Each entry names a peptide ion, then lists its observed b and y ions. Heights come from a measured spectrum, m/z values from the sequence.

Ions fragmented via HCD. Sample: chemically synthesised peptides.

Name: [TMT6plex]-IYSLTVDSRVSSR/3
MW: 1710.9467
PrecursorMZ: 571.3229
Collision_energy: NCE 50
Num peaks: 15
175.119 62 y1+
262.151 15 y2+
302.680 6 y5++
343.254 87 b1+
346.196 100 y6++
349.183 46 y3+
448.251 67 y4+
453.244 1 y8++
506.318 66 b2+
593.350 79 b3+
603.826 2 y11++
685.357 2 y12++
691.385 3 y6+
706.434 15 b4+
807.481 5 b5+

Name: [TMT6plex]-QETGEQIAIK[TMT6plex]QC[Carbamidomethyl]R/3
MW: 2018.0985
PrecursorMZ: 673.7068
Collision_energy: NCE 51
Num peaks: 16
175.119 100 y1+
335.150 20 y2+
358.229 89 b1+
463.208 19 y3+
487.271 79 b2+
502.797 4 y6++
588.319 55 b3+
645.341 79 b4+
774.383 80 b5+
820.466 9 y4+
902.442 51 b6+
933.550 6 y5+
1004.587 15 y6+
1015.526 11 b7+
1086.563 4 b8+
1117.671 4 y7+

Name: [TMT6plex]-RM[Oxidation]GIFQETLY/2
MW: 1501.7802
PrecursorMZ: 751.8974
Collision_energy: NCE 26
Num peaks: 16
182.081 5 y1+
295.165 11 y2+
386.271 4 b1+
396.213 2 y3+
425.744 2 b5++
489.773 7 b6++
554.295 29 b7++
604.818 77 b8++
653.314 1 y5+
661.360 100 b9++
703.412 4 b4+
850.481 3 b5+
978.539 3 b6+
1107.582 4 b7+
1208.630 6 b8+
1321.714 1 b9+

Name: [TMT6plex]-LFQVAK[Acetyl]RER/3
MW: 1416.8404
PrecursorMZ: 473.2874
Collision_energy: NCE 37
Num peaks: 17
175.119 62 y1+
304.162 15 y2+
315.688 3 y4++
343.254 57 b1+
351.206 7 y5++
400.741 7 y6++
460.263 3 y3+
464.770 6 y7++
490.323 89 b2+
538.304 45 y8++
557.850 19 b7++
618.381 100 b3+
622.372 28 b8++
630.368 44 y4+
701.405 13 y5+
717.450 18 b4+
788.487 14 b5+

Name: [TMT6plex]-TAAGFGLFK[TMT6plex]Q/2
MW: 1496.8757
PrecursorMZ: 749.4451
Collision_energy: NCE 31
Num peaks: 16
147.076 13 y1+
331.218 6 b1+
402.255 4 b2+
473.292 5 b3+
504.334 3 y2+
530.314 3 b4+
651.403 3 y3+
676.411 100 b9++
734.403 2 b6+
821.508 4 y5+
847.488 3 b7+
968.577 2 y6+
994.556 2 b8+
1025.598 3 y7+
1096.635 4 y8+
1167.672 3 y9+

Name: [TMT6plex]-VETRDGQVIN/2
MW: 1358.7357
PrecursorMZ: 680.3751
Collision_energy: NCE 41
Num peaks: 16
133.061 34 y1+
246.145 10 y2+
329.239 41 b1+
415.732 67 b5++
444.243 19 b6++
458.281 68 b2+
508.272 100 b7++
557.806 46 b8++
559.329 31 b3+
614.348 25 b9++
830.457 6 b5+
887.478 27 b6+
902.469 32 y8+
1015.537 42 b7+
1031.512 11 y9+
1114.605 28 b8+

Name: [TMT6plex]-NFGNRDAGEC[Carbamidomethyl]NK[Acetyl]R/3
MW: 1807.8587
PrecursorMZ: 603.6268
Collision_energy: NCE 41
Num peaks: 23
175.119 100 y1+
344.213 80 b1+
345.224 27 y2+
409.727 12 b5++
459.267 23 y3+
467.241 52 b6++
491.282 44 b2+
502.759 3 b7++
531.270 16 b8++
548.303 51 b3+
574.267 5 y9++
595.791 43 b9++
619.298 67 y4+
659.799 11 y11++
662.346 42 b4+
675.807 19 b10++
732.828 36 b11++
733.334 42 y12++
748.341 19 y5+
805.362 74 y6+
817.881 19 b12++
876.399 68 y7+
991.426 41 y8+

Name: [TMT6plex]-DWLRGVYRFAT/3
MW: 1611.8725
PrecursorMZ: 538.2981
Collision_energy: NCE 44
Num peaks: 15
120.066 21 y1+
191.103 4 y2+
345.197 100 b1+
400.734 14 b4++
429.245 12 b5++
478.779 21 b6++
485.267 4 y8++
494.272 6 y4+
531.276 58 b2+
560.311 22 b7++
634.849 16 y10++
644.361 20 b3+
657.336 13 y5+
756.404 6 y6+
813.425 22 y7+

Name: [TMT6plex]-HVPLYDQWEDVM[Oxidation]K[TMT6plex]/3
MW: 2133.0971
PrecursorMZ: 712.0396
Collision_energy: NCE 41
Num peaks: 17
233.652 3 b2++
282.179 14 b3++
338.721 10 b4++
367.229 72 b1+
376.276 34 y1+
420.252 2 b5++
466.298 100 b2+
477.766 6 b6++
523.311 13 y2+
563.350 5 b3+
622.380 5 y3+
676.434 20 b4+
737.406 6 y4+
839.498 4 b5+
866.449 3 y5+
954.525 12 b6+
1082.583 5 b7+

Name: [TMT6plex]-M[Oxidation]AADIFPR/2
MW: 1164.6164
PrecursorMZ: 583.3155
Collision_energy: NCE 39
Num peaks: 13
175.119 22 y1+
272.172 24 y2+
377.206 4 b1+
419.240 12 y3+
448.243 3 b2+
519.280 2 b3+
532.324 100 y4+
634.307 17 b4+
647.351 3 y5+
718.388 6 y6+
747.391 7 b5+
789.425 18 y7+
894.459 2 b6+